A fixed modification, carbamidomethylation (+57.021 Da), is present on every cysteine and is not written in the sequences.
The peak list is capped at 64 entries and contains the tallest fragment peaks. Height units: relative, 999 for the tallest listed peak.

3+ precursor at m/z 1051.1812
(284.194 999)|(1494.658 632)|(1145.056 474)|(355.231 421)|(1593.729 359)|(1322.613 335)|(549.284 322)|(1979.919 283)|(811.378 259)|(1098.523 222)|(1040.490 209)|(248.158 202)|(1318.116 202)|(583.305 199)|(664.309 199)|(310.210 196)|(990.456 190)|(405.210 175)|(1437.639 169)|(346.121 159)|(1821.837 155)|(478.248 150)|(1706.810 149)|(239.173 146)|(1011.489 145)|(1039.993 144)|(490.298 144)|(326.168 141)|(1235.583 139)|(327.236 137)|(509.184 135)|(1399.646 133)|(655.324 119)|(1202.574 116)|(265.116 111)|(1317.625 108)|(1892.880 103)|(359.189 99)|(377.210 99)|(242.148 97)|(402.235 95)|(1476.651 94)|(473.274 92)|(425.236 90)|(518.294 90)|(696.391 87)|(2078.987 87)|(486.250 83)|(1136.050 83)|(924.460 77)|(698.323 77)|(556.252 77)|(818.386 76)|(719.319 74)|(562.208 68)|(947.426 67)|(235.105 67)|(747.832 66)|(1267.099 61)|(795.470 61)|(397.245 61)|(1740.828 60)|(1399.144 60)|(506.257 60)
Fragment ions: y2 at 248.16; y4 at 478.25; y5 at 549.28; y6 at 664.31; y7 at 811.38; y8 at 924.46; y9 at 1011.49; y10 at 1098.52; y11 at 1235.58; y12 at 1322.61; y13 at 1437.64; y13 2+ at 719.32; y14 at 1494.66; y14 2+ at 747.83; y15 at 1593.73; y16 at 1706.81; y17 at 1821.84; y18 at 1892.88; y19 at 1979.92; y19 2+ at 990.46; y20 at 2078.99; y20 2+ at 1039.99; y22 2+ at 1145.06; y23 2+ at 1202.57; y24 2+ at 1267.10; y25 2+ at 1317.63; y26 2+ at 1399.14; b3 at 284.19; b4 at 355.23; b5 at 518.29; y3-H2O at 359.19; y14-H2O at 1476.65; y22-H2O 2+ at 1136.05; a4 at 327.24; a5 at 490.30; internal-AY at 235.11; internal-YT at 265.12; internal-PIV at 310.21; internal-DPI at 326.17; internal-TED at 346.12; internal-PIVS at 397.25; internal-DPIV at 425.24; internal-YTED at 509.18; internal-PIVSAD at 583.31; y20 2+ iso1 at 1040.49; y25 2+ iso1 at 1318.12; y26 2+ iso1 at 1399.65
Suggested sequence: GILAYTEDPIVSADIVGDSHSSIFDATETK
P(correct): 99%
Could also be: none close
PTMs: none
Elemental formula: C138H215N33O51
Monoisotopic mass: 3150.5245 Da
Error: -0.9 ppm
Matched intensity: 85%
Cleavages seen: 24 of 29
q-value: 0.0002
Measured neutral mass: 3150.522 Da

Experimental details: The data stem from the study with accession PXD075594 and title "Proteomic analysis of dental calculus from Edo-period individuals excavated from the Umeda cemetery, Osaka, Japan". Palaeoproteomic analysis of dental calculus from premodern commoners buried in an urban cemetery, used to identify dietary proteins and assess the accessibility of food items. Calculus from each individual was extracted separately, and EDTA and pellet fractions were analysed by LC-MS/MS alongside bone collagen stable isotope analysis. Experimental condition: organism: Homo sapiens; material: dental calculus (archaeological). Digest: trypsin. Fragmentation: HCD; instrument: Q Exactive Plus.